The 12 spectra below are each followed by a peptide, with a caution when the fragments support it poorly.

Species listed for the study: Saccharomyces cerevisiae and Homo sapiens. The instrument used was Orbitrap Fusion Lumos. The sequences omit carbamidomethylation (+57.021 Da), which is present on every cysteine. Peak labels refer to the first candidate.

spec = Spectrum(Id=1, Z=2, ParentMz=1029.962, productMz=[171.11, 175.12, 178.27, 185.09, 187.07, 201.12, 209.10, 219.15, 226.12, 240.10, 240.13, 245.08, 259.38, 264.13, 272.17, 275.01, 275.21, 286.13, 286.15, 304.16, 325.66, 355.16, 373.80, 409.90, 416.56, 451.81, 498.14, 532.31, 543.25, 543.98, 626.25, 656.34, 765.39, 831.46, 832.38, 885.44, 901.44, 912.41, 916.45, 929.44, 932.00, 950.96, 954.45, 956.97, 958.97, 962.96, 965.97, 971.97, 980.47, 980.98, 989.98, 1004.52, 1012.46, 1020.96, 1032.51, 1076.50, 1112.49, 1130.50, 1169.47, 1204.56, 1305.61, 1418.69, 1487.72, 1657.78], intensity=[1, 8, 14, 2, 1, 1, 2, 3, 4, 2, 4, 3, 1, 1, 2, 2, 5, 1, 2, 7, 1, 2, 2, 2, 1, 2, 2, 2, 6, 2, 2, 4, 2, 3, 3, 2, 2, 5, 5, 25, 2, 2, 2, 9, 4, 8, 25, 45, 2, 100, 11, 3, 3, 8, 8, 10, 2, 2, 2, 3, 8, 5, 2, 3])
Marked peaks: y1 (175.12) | y2 (304.16) | y7 (832.38) | y8 (929.44) | y9 (1076.50) | y10 (1204.56) | y11 (1305.61) | y12 (1418.69) | b2 (286.15) | b9 (1130.50) | y8-NH3 (912.41) | y13-H3PO4 (1487.72) | y16-H3PO4 2+ (916.45) | b5-H3PO4 (543.25) | b6-H3PO4 (656.34) | b8-H3PO4 (885.44) | b9-H3PO4 (1032.51) | b9-H2O (1112.49) | b15-H3PO4 (1657.78) | precursor-H3PO4 2+ (980.98) | precursor-H2O 2+ (1020.96) | int(PS) (185.09)
Match: ERTSS[+79.9663]LTQFPPSQSEER
Estimated confidence: moderate, 70%
Lower-ranked matches: ERTS[+79.9663]SLTQFPPSQSEER (very weak, 20%); ERT[+79.9663]SSLTQFPPSQSEER (very weak, 10%)

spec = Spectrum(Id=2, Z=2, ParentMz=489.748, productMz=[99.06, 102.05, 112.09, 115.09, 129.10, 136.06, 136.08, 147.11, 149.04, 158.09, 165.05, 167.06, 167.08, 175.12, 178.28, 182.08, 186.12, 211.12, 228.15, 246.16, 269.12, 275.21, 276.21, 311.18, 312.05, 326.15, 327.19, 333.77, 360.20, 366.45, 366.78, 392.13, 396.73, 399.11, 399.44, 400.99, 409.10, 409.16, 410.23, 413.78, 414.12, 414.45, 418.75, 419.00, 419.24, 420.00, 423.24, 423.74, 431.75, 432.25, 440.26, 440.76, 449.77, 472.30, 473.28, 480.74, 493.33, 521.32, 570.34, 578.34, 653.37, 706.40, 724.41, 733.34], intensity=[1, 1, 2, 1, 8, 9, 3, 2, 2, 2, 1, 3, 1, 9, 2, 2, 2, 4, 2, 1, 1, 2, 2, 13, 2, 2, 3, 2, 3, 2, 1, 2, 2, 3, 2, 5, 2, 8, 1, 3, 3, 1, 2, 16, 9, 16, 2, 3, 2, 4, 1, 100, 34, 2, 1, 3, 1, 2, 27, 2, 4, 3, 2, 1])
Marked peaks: no assignments
Match: no confident match

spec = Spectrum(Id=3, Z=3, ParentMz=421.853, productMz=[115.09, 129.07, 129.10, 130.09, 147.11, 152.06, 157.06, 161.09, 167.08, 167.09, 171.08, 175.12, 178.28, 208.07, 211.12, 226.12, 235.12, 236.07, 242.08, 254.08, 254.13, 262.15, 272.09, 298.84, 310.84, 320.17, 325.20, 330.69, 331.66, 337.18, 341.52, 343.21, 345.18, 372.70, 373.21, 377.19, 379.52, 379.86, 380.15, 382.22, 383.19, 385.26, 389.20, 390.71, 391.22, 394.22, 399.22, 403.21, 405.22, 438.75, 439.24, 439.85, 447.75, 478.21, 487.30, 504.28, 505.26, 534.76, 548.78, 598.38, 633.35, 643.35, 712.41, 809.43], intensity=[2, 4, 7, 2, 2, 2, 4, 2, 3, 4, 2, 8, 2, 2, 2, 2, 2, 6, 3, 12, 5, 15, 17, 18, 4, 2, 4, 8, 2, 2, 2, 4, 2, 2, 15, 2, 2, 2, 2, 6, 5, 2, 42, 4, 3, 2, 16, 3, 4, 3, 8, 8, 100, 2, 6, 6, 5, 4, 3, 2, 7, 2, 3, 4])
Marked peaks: y1 (175.12) | y2 (262.15) | y4 (504.28) | y5 2+ (330.69) | y6 2+ (399.22) | y7 2+ (447.75) | y7 3+ (298.84) | y8 2+ (505.26) | y8 3+ (337.18) | y9 2+ (548.78) | y5-NH3 (643.35) | y6-NH3 2+ (390.71) | y7-H2O 2+ (438.75) | y7-NH3 2+ (439.24) | b2-H3PO4 (157.06) | b3-H3PO4 (272.09) | b6-H3PO4 2+ (331.66) | precursor-H3PO4 3+ (389.20) | int(PH) (235.12) | int(PHR) (391.22) | int(PHRLE) (633.35)
Match: S[+79.9663]SDPHRLESR
Estimated confidence: moderate, 80%
Lower-ranked matches: SS[+79.9663]DPHRLESR (very weak, 20%)

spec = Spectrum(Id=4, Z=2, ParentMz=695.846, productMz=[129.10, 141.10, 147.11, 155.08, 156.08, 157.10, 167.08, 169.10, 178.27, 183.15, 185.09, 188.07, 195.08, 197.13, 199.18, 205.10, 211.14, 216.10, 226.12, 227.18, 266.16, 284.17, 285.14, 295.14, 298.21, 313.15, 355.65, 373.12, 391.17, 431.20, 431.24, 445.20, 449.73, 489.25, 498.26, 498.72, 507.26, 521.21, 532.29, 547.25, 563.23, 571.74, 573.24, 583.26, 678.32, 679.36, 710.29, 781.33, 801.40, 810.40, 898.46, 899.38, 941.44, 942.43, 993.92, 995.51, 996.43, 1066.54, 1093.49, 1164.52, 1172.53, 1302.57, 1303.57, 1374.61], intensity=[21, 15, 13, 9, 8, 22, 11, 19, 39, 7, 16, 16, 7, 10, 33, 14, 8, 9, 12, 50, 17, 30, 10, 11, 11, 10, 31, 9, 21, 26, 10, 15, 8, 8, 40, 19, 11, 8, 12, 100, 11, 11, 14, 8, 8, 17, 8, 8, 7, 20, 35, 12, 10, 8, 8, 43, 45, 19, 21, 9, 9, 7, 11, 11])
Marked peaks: no assignments
Match: unidentified

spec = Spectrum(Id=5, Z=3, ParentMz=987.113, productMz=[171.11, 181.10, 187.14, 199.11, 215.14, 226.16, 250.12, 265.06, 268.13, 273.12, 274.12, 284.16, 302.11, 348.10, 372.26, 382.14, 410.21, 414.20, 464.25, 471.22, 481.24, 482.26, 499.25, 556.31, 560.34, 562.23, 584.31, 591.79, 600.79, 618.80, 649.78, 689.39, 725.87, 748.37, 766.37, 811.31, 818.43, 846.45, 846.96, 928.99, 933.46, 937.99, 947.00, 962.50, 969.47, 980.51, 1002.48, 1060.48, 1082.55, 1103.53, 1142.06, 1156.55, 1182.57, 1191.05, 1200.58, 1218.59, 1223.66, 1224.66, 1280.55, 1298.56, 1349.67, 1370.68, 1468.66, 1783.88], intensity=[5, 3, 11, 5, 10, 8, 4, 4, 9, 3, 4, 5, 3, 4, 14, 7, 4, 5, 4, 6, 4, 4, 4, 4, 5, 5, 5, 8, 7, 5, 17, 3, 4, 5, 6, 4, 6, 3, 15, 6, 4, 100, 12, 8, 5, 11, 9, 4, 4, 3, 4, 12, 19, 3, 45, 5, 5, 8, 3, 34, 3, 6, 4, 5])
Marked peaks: y3 (372.26) | y5 (560.34) | y6 (689.39) | y7 (818.43) | y8 (933.46) | y11 (1298.56) | y11 2+ (649.78) | y13 (1468.66) | b2 (215.14) | b3 (382.14) | y9-H3PO4 (1002.48) | y10-H3PO4 (1103.53) | y11-H3PO4 (1200.58) | y11-H2O (1280.55) | y11-H3PO4 2+ (600.79) | y13-H3PO4 (1370.68) | y17-H3PO4 (1783.88) | b3-H3PO4 (284.16) | b5-H3PO4 (482.26) | b5-H2O (562.23) | b11-H3PO4 (980.51) | b11-H2O (1060.48) | a2 (187.14) | int(GI) (171.11) | int(PT-H2O) (181.10) | int(PT) (199.11) | int(PK) (226.16) | int(S[+79.9663]P) (265.06) | int(SQG) (273.12) | int(PTSQ) (414.20) | int(PTSQG) (471.22) | int(PASATA) (499.25) | int(PTSQGI) (584.31)
Match: TLS[+79.9663]PTPASATAPTSQGIPTS[+79.9663]DEESTPKK
Estimated confidence: strong, 90%
Lower-ranked matches: TLS[+79.9663]PTPASATAPTSQGIPT[+79.9663]SDEESTPKK (very weak, 5%)
Modifications: phosphorylation on S3 and phosphorylation on S20; Formula: C118H197N31O53P2; Monoisotopic mass: 2958.3148 Da

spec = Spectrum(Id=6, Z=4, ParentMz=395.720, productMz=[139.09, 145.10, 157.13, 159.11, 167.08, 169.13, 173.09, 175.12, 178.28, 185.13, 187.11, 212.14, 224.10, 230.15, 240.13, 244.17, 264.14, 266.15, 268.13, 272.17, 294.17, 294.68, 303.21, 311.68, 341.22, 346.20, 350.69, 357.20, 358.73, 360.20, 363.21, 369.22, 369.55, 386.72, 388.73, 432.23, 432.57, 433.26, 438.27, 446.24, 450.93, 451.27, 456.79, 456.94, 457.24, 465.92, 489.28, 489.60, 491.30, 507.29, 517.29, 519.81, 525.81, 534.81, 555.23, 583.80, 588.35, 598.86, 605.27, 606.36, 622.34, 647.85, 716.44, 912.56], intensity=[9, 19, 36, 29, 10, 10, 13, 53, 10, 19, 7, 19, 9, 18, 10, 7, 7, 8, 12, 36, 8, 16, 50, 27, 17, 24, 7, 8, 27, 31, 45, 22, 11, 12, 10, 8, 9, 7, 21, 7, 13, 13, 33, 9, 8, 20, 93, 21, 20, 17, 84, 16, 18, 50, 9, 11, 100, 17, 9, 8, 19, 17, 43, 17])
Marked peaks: y1 (175.12) | y2 (303.21) | y4 (489.28) | y5 (588.35) | y5 2+ (294.68) | y6 (716.44) | y6 2+ (358.73) | y8 (912.56) | y8 2+ (456.79) | y10 2+ (583.80) | y11 2+ (647.85) | y11 3+ (432.23) | y12 3+ (465.92) | y13 3+ (489.60) | b2 (185.13) | y9-H3PO4 2+ (491.30) | y10-H3PO4 2+ (534.81) | y11-H3PO4 2+ (598.86) | a2 (157.13) | int(AT-CO) (145.10) | int(AT) (173.09) | int(TK-H2O) (212.14) | int(TK) (230.15) | y11 3+ M+1 (432.57)
Match: LATKSS[+79.9663]PVKVGEKR
Estimated confidence: very strong, 98%
Modifications: phosphorylation on S6; Formula: C65H119N20O23P; Monoisotopic mass: 1578.8495 Da

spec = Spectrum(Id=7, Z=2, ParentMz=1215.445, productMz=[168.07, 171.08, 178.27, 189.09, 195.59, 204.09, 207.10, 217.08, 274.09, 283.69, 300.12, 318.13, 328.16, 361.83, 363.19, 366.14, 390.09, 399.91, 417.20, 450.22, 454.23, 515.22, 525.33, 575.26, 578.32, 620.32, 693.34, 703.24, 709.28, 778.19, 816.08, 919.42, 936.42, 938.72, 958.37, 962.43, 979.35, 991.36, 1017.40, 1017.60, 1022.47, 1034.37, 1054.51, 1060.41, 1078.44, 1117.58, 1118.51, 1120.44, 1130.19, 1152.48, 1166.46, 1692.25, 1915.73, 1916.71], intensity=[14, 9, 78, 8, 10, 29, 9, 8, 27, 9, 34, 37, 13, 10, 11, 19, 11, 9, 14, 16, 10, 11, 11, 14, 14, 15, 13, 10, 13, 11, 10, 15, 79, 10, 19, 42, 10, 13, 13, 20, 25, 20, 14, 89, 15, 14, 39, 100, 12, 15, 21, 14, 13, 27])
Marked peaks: no assignments
Match: unidentified

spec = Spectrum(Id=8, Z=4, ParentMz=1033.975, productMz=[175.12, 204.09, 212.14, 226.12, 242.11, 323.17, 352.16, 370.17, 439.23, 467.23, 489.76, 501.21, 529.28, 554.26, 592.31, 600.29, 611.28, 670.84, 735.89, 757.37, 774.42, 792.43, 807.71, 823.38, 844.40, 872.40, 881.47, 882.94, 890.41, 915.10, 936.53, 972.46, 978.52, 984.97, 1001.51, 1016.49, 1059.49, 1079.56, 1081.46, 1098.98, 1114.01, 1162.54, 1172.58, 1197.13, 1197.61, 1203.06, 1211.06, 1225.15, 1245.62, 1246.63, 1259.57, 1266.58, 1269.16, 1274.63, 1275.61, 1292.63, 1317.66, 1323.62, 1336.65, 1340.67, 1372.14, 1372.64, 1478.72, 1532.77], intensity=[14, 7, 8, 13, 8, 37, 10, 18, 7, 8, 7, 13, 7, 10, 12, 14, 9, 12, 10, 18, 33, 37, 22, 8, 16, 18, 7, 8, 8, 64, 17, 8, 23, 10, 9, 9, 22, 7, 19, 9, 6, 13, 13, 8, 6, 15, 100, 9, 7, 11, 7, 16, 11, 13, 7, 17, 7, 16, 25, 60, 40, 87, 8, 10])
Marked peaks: no assignments
Match: unidentified

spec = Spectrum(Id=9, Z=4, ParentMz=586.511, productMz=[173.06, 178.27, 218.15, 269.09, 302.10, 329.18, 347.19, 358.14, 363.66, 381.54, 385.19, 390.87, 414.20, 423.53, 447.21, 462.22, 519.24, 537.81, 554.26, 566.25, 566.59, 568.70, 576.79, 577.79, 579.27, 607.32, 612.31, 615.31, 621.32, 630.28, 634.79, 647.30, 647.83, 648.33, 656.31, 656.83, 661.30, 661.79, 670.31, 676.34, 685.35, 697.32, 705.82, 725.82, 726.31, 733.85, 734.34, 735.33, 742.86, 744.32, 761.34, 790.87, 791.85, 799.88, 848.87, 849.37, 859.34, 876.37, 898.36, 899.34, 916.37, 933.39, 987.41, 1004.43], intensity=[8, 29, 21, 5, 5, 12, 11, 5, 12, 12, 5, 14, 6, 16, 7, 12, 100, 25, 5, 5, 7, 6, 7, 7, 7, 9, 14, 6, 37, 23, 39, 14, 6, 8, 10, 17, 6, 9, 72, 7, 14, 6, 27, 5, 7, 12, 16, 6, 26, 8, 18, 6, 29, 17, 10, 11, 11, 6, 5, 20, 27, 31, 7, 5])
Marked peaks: y2 (218.15) | y3 (347.19) | y4 (462.22) | y5 (519.24) | y6 (647.30) | y7 (761.34) | y8 (876.37) | y9 (933.39) | y10 (1004.43) | b11 2+ (634.79) | b11 3+ (423.53) | b12 2+ (670.31) | b12 3+ (447.21) | b13 2+ (705.82) | b15 2+ (791.85) | b16 2+ (848.87) | b16 3+ (566.25) | y3-H2O (329.18) | y6-NH3 (630.28) | y7-NH3 (744.32) | y8-NH3 (859.34) | y9-NH3 (916.37) | y10-NH3 (987.41) | b6-H3PO4 (615.31) | b12-H3PO4 2+ (621.32) | b12-H2O 2+ (661.30) | b12-NH3 2+ (661.79) | b13-H3PO4 2+ (656.83) | b13-NH3 2+ (697.32) | b14-H3PO4 2+ (685.35) | b14-NH3 2+ (725.82) | b15-H3PO4 2+ (742.86) | b16-H3PO4 2+ (799.88) | int(GD) (173.06) | int(GDE) (302.10) | int(DNQ) (358.14) | b16 3+ M+1 (566.59) | b16 2+ M+1 (849.37)
Match: KS[+79.9663]SSKDSRPSQAAGDNQGDEAK
Estimated confidence: very weak, 25%
Lower-ranked matches: KSSS[+79.9663]KDSRPSQAAGDNQGDEAK (very weak, 25%); KSS[+79.9663]SKDSRPSQAAGDNQGDEAK (very weak, 20%); KSSSKDS[+79.9663]RPSQAAGDNQGDEAK (very weak, 15%); anything else (very weak, 15%)

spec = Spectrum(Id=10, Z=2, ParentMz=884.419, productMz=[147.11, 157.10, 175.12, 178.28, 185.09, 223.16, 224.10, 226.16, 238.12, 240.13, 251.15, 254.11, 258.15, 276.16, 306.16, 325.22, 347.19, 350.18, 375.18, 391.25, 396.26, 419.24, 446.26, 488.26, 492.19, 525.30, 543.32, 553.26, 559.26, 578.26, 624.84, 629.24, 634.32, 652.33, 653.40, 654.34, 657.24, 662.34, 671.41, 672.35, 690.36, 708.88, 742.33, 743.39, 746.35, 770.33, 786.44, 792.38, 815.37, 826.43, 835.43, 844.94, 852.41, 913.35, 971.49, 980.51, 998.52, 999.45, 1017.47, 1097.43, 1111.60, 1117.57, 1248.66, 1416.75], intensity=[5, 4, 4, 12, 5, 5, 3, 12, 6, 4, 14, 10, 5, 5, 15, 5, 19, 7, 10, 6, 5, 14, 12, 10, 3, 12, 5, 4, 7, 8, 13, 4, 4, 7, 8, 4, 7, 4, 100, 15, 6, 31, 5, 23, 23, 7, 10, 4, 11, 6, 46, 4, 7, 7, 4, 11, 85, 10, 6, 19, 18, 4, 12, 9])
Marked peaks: y1 (147.11) | y2 (276.16) | y3 (347.19) | y4 (446.26) | y6 (671.41) | y7 (786.44) | y9 (998.52) | y10 (1111.60) | y11 (1248.66) | y11 2+ (624.84) | y13 (1416.75) | y13 2+ (708.88) | y14 2+ (792.38) | b2 (185.09) | b6 (657.24) | b7 (770.33) | b10 (1097.43) | y2-H2O (258.15) | y6-H2O (653.40) | y9-H2O (980.51) | y14-H3PO4 2+ (743.39) | b3-H3PO4 (254.11) | b6-H3PO4 (559.26) | b7-H3PO4 (672.35) | b13-H3PO4 2+ (662.34) | a2 (157.10) | a6 (629.24) | a7 (742.33) | precursor-H3PO4 2+ (835.43) | int(HL-CO) (223.16) | int(PK) (226.16) | int(HL) (251.15) | int(PAH) (306.16) | int(PKV) (325.22) | int(PKVA) (396.26) | int(PAHL) (419.24) | int(PKVAE) (525.30) | int(PDDPK) (553.26) | int(PDDPKV) (652.33)
Match: SPS[+79.9663]PAHLPDDPKVAEK
Estimated confidence: very strong, 99%
Modifications: phosphorylation on S3; Formula: C74H119N20O28P; Monoisotopic mass: 1766.8240 Da

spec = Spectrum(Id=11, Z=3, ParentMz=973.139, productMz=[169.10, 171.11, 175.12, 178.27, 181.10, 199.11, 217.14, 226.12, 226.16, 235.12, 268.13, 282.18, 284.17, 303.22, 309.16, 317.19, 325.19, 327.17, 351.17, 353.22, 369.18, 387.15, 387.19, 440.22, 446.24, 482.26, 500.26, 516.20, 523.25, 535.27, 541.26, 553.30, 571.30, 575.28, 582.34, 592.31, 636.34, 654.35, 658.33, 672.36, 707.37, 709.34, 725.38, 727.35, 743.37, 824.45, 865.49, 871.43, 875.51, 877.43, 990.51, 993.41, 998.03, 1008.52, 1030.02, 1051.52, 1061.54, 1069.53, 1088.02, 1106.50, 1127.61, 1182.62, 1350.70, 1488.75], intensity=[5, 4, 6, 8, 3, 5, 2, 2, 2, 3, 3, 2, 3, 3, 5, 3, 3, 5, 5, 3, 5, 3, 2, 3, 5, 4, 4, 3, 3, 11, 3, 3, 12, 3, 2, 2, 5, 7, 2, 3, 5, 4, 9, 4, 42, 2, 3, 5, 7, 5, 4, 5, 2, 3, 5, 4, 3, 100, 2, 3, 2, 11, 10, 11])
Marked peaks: no assignments
Match: not identified

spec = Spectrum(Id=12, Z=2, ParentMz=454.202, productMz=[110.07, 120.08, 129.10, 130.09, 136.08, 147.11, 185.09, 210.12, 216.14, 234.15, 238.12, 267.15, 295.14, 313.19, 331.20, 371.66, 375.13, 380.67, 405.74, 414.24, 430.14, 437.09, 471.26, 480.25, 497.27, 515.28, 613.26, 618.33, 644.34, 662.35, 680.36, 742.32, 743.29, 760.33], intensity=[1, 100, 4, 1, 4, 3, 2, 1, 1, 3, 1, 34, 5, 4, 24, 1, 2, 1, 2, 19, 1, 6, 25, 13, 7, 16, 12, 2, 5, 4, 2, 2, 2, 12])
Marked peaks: y1 (147.11) | y2 (234.15) | y3 (331.20) | y5 (613.26) | y6 (760.33) | y6 2+ (380.67) | b2 (295.14) | y1-H2O (129.10) | y1-NH3 (130.09) | y2-H2O (216.14) | y3-H2O (313.19) | y4-H3PO4 (414.24) | y5-H3PO4 (515.28) | y6-H3PO4 (662.35) | y6-H2O (742.32) | y6-H2O 2+ (371.66) | a2 (267.15) | int(PS) (185.09) | int(FTT[+79.9663]) (430.14) | imm. F (120.08)
Match: FFTT[+79.9663]PSK
Estimated confidence: strong, 95%
Modifications: phosphorylation on T4; Formula: C40H59N8O14P; Monoisotopic mass: 906.3888 Da